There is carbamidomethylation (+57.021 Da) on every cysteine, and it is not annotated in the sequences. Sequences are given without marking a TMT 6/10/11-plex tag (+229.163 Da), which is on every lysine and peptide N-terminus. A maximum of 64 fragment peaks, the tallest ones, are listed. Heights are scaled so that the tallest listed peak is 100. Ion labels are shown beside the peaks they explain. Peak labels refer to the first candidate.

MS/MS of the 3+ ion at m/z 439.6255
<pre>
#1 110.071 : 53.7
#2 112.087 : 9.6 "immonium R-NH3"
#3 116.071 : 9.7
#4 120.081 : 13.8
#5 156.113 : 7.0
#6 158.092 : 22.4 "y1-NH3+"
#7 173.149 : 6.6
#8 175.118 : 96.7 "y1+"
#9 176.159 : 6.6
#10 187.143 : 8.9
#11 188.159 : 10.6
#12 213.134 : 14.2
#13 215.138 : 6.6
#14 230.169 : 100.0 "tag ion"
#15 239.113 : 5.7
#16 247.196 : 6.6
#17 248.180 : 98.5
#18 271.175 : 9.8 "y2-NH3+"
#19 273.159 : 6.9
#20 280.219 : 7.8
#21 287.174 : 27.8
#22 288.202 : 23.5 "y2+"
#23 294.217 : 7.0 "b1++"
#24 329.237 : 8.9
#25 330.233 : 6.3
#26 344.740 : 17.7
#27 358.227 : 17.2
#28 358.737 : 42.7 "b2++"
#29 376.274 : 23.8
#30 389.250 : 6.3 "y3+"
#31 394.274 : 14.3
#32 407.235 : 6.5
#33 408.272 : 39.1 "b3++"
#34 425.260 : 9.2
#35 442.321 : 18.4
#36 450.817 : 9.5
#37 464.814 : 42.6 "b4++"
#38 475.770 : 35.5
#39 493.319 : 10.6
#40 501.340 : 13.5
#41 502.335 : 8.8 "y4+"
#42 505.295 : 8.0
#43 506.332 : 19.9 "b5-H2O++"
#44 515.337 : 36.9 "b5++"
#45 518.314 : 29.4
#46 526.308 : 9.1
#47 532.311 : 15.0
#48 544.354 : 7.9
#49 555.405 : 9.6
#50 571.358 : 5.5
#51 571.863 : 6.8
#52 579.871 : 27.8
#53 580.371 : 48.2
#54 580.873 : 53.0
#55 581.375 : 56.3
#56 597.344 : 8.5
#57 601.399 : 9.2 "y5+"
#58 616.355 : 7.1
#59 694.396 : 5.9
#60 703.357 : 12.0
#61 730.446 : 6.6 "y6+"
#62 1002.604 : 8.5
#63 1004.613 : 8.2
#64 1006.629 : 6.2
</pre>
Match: KEVLTLR, 99%
Modifications: only the fixed ones | Cleavages seen: 6 of 6 | From protein: Putative helicase MOV-10 (Mov10, P23249) | Protein positions: 148-154 | Precursor neutral mass: 1315.855 Da | Stretches of unproven order: none

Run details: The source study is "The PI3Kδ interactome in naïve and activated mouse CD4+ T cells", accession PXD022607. Sampled organism(s): Mus musculus. The digesting enzyme was trypsin. Setup: Q Exactive Plus, HCD.